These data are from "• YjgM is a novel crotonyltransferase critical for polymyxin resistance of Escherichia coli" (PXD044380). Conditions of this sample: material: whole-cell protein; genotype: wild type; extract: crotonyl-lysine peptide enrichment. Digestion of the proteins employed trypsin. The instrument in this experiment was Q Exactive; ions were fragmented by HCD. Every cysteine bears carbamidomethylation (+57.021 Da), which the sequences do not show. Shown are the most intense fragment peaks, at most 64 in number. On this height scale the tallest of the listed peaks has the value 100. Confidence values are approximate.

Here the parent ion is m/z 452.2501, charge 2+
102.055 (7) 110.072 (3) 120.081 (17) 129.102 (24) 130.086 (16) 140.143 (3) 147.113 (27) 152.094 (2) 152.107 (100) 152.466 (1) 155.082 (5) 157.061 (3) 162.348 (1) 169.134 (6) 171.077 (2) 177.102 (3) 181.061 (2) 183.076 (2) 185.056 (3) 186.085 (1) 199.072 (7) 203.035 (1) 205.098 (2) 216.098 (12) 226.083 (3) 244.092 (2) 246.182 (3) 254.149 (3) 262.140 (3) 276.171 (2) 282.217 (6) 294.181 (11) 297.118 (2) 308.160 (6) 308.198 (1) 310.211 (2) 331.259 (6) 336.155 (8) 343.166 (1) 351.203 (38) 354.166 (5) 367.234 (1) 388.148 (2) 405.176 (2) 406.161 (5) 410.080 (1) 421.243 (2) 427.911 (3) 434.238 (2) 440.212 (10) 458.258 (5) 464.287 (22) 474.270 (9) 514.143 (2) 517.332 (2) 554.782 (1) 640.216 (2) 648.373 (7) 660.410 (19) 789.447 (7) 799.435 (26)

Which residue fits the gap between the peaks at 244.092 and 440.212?
Difference 196.120, in line with lysine (K) with crotonylation (residue mass 196.121).

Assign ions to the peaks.
- 147.113: y_1
- 294.181: y_2
- 351.203: y_3
- 464.287: y_4
- 660.410: y_5
- 789.447: y_6
- 244.092: b_2
- 440.212: b_3
- 129.102: y_1-H2O
- 130.086: y_1-NH3
- 276.171: y_2-H2O
- 226.083: b_2-H2O
- 216.098: a_2
- 367.234: internal K[+68.0262]IG
- 102.055: Imm-E
- 120.081: Imm-F

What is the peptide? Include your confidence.
NEK[+68.0262]IGFK (confident)

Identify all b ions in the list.
b2 and b3.